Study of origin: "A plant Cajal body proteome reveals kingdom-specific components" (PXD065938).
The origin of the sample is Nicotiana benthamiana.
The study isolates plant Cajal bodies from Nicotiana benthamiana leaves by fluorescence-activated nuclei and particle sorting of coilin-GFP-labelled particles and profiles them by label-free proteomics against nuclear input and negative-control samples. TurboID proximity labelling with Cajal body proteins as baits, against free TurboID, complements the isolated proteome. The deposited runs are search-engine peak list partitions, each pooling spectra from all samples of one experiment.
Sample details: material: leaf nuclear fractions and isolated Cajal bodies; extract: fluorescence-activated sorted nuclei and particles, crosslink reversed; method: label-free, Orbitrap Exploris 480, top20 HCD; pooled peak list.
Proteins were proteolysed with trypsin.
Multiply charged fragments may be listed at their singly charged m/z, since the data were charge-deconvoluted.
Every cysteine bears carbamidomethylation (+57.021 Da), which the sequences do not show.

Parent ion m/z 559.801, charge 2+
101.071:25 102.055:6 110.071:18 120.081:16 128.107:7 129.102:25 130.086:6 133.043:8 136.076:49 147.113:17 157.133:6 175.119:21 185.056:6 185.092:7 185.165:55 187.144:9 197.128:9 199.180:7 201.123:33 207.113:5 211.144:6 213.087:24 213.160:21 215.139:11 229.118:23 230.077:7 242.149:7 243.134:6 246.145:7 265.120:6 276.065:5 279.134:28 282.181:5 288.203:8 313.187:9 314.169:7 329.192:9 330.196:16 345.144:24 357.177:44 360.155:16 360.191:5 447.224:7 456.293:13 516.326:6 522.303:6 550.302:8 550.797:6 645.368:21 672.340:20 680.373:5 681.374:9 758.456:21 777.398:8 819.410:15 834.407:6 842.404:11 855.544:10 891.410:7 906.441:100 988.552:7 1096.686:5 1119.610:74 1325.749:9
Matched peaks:
- 101.07: imm Q
- 120.08: imm F
- 175.12: y1
- 185.17: a2
- 213.16: b2
- 282.18: b3-18
- 329.19: y3
- 550.80: parent-18^2+
- 672.34: y6
- 819.41: y7
- 906.44: y8
Peptide call: VISFSQQGPR (confidence 99%)
Modified residues: none | Chemical formula: C49H79N15O15 | Theoretical neutral mass: 1117.5880 Da | Share of listed intensity explained: 29% | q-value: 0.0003